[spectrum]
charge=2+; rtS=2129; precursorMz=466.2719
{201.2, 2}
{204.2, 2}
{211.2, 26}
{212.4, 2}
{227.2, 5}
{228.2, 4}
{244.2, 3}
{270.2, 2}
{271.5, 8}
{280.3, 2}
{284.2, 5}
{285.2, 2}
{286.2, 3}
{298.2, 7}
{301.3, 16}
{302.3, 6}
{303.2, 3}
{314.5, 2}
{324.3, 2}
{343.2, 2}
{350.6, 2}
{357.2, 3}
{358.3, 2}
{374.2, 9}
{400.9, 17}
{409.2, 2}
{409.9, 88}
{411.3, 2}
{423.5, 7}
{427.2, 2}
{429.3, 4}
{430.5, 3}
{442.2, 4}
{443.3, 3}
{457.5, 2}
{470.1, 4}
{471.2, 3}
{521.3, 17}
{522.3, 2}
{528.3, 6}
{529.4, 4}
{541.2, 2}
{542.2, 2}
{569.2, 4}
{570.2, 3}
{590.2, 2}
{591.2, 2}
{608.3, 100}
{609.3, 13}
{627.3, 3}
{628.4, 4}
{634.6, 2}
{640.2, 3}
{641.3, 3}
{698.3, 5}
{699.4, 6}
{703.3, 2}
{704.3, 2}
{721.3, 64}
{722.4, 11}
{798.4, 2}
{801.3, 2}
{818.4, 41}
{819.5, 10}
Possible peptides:
1) IPLSFAQR	0.99
Chemical formula: C43H70N12O11
Calculated monoisotopic mass: 930.5287 Da
Explained intensity: 72%
Bonds covered: 5 of 7
Protein match: Dimodular nonribosomal peptide synthase (dhbF, P45745)
Organism: Bacillus subtilis
Observed mass: 930.529 Da
Peak assignments: 374.2: y(3) | 521.3: y(4) | 608.3: y(5) | 721.3: y(6) | 818.4: y(7) | 409.9: y(7)^2 | 211.2: b(2) | 411.3: b(4) | 286.2: y(2)-NH3 | 357.2: y(3)-NH3 | 590.2: y(5)-H2O | 703.3: y(6)-H2O | 400.9: y(7)-H2O^2 | 522.3: y(4) iso1 | 609.3: y(5) iso1 | 722.4: y(6) iso1 | 819.5: y(7) iso1

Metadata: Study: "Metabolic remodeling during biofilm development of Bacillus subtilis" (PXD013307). The sample derives from Bacillus subtilis subsp. subtilis NCIB 3610 = ATCC 6051 = DSM 10. The sample: strain: NCIB 3610; material: pellicle biofilm cells; time: 28 h. Protein digestion was performed with trypsin. Note that fragmentation was by HCD. Expect fragment mass errors of up to 0.5 m/z.